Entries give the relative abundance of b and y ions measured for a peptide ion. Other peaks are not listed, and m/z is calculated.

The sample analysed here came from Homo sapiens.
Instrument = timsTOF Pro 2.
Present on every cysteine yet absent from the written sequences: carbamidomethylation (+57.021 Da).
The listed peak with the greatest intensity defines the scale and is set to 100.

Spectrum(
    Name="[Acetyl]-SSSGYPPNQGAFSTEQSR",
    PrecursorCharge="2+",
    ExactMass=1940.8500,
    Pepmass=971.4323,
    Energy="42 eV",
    peaks={361.135: (100, "b4"), 524.199: (44, "b5"), 718.304: (71, "b7"), 960.406: (22, "b9"), 1322.565: (70, "b13"), 1418.666: (44, "y13")}
)

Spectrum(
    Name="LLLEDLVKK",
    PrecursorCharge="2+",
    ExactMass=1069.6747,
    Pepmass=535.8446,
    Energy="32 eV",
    peaks={227.175: (48, "b2"), 275.208: (25, "y2"), 340.259: (3, "b3"), 374.276: (43, "y3"), 469.302: (17, "b4"), 487.360: (37, "y4"), 584.329: (31, "b5"), 602.387: (30, "y5"), 697.413: (3, "b6"), 731.430: (100, "y6"), 844.514: (75, "y7"), 924.576: (21, "b8"), 957.598: (24, "y8")}
)

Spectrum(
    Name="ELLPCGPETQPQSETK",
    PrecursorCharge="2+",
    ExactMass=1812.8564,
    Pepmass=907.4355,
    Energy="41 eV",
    peaks={243.134: (81, "b2"), 356.218: (100, "b3"), 377.203: (71, "y3"), 464.235: (17, "y4"), 613.301: (64, "b5"), 689.346: (89, "y6"), 817.405: (59, "y7"), 1125.525: (8, "b10"), 1201.570: (87, "y11"), 1458.653: (50, "y13")}
)

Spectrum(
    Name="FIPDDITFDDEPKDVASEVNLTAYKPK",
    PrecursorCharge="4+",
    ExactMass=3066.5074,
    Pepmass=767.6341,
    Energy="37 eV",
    peaks={372.261: (56, "y3"), 535.324: (37, "y4"), 581.827: (82, "y10 2+"), 606.361: (76, "y5"), 707.409: (100, "y6"), 802.398: (65, "b7"), 820.493: (47, "y7"), 874.407: (94, "b15 2+"), 934.536: (43, "y8"), 945.004: (60, "y17 2+"), 949.467: (65, "b8"), 1060.031: (80, "y19 2+"), 1064.494: (45, "b9"), 1184.089: (47, "y21 2+")}
)

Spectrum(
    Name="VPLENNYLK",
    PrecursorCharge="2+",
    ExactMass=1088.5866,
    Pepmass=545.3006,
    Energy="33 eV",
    peaks={260.197: (16, "y2"), 310.213: (21, "b3"), 423.260: (20, "y3"), 439.255: (11, "b4"), 537.303: (12, "y4"), 553.298: (17, "b5"), 651.346: (35, "y5"), 667.341: (17, "b6"), 780.389: (71, "y6"), 830.404: (16, "b7"), 893.473: (100, "y7"), 943.488: (19, "b8"), 990.525: (16, "y8")}
)

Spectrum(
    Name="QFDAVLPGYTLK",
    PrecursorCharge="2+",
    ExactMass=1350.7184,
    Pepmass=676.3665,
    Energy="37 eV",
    peaks={391.161: (32, "b3"), 462.198: (30, "b4"), 524.308: (34, "y4"), 561.267: (14, "b5"), 581.329: (23, "y5"), 674.351: (27, "b6"), 678.382: (100, "y6"), 791.466: (41, "y7"), 890.535: (26, "y8"), 961.572: (26, "y9"), 1076.599: (34, "y10"), 1223.667: (20, "y11")}
)

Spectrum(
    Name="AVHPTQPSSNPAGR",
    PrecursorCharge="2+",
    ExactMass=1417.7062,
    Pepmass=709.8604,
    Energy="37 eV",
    peaks={308.172: (100, "b3"), 405.224: (10, "b4"), 506.272: (16, "b5"), 731.383: (9, "b7"), 785.390: (4, "y8"), 1014.496: (10, "y10"), 1111.549: (42, "y11"), 1248.608: (7, "y12")}
)

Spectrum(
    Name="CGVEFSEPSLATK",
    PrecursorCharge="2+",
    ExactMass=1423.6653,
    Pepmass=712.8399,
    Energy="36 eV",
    peaks={317.128: (100, "b3"), 319.198: (34, "y3"), 432.282: (67, "y4"), 446.170: (44, "b4"), 593.239: (39, "b5"), 616.366: (35, "y6"), 680.271: (36, "b6"), 745.409: (50, "y7"), 832.441: (47, "y8"), 979.509: (25, "y9"), 1108.552: (69, "y10")}
)

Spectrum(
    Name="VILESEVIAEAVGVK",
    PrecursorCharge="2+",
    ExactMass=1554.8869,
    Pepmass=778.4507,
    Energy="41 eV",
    peaks={213.160: (100, "b2"), 303.203: (41, "y3"), 326.244: (80, "b3"), 402.271: (76, "y4"), 455.286: (62, "b4"), 473.308: (76, "y5"), 542.318: (57, "b5"), 602.351: (62, "y6"), 671.361: (86, "b6"), 673.388: (88, "y7"), 770.429: (52, "b7"), 786.472: (86, "y8"), 885.540: (57, "y9"), 1014.583: (85, "y10"), 1083.593: (72, "b10"), 1101.615: (54, "y11"), 1230.658: (61, "y12")}
)

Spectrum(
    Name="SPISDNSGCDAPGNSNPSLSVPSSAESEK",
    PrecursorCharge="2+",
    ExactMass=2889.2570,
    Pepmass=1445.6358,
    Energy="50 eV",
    peaks={834.384: (100, "y8"), 933.452: (68, "y9"), 1020.484: (83, "y10"), 1033.389: (51, "b10"), 1104.426: (61, "b11"), 1317.653: (42, "y13")}
)

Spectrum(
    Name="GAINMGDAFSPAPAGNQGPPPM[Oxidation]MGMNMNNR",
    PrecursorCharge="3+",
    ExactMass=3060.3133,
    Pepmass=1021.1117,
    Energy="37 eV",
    peaks={242.150: (7, "b3"), 403.205: (76, "y3"), 487.233: (57, "b5"), 648.288: (54, "y5"), 654.769: (53, "y11 2+"), 659.282: (59, "b7"), 703.296: (65, "y12 2+"), 730.319: (40, "b8"), 731.807: (43, "y13 2+"), 836.350: (40, "y7"), 877.387: (73, "b9"), 881.368: (100, "y16 2+"), 964.419: (55, "b10"), 965.413: (55, "y18 2+"), 1000.932: (71, "y19 2+"), 1049.458: (48, "y20 2+"), 1092.974: (63, "y21 2+"), 1132.509: (16, "b12"), 1166.508: (66, "y22 2+"), 1211.479: (46, "y10"), 1308.532: (48, "y11"), 1462.606: (27, "y13")}
)

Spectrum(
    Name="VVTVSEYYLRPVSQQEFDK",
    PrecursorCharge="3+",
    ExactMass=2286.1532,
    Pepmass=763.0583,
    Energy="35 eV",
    peaks={300.192: (69, "b3"), 399.260: (46, "b4"), 409.208: (43, "y3"), 486.292: (22, "b5"), 538.251: (15, "y4"), 666.309: (45, "y5"), 673.857: (59, "y11 2+"), 836.920: (52, "y13 2+"), 901.441: (56, "y14 2+"), 944.957: (46, "y15 2+"), 980.468: (27, "y8"), 994.492: (43, "y16 2+"), 1045.016: (100, "y17 2+"), 1077.521: (29, "y9"), 1094.550: (28, "y18 2+")}
)

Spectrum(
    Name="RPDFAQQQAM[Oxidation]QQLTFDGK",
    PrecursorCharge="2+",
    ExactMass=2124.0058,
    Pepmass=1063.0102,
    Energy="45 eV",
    peaks={254.161: (100, "b2"), 369.188: (58, "b3"), 466.230: (85, "y4"), 715.352: (25, "b6"), 1042.506: (23, "b9")}
)